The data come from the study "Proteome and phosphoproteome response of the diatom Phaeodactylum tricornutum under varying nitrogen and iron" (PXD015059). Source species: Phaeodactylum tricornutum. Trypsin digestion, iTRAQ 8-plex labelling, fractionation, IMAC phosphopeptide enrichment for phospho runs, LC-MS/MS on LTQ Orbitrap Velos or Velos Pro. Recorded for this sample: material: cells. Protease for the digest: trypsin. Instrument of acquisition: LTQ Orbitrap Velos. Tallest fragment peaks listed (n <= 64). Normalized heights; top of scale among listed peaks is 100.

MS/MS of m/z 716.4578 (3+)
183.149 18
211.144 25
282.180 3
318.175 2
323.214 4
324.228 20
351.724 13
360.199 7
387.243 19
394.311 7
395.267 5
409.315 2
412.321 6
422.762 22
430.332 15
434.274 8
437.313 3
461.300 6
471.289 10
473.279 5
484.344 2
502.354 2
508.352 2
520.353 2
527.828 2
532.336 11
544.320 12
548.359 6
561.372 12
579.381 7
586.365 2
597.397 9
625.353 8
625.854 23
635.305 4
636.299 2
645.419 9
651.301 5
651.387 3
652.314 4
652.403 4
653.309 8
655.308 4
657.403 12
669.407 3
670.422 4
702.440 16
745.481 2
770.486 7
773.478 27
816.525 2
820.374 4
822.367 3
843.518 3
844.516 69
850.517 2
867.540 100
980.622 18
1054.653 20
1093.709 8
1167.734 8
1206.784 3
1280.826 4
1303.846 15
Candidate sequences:
1) (itraq8)-GVALGAAPLLLPLLALGAGR, 99%
Mods: an iTRAQ 8-plex tag on the N-terminus; Elemental formula: C93[13C]7H175N26[15N]O24; Calculated mass: 2146.3508 Da; Precursor error: +0.3 ppm; Bond coverage: 15 of 19; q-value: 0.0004; Protein's organism: Phaeodactylum tricornutum; Measured neutral mass: 2146.352 Da; Order not fixed by the main ion series: G1-V2, G17-R20
Fragment annotation:
y9: 867.540
b7: 844.516
b6: 773.478
int PL: 211.144
int PLL: 324.228
b9: 1054.653
y10: 980.622
int PL-CO: 183.149
b5: 702.440
y13: 1303.846
y7: 657.403
y6: 544.320
b3: 532.336
b4: 645.419
b10: 1167.734
y11: 1093.709
y9^2: 434.274
y4: 360.199
y8: 770.486
b2: 461.300
y5: 473.279
int APLL: 395.267
b11: 1280.826
y12: 1206.784
int PLLL: 437.313
int APL: 282.180
a7: 816.525
a6: 745.481
y9-NH3: 850.517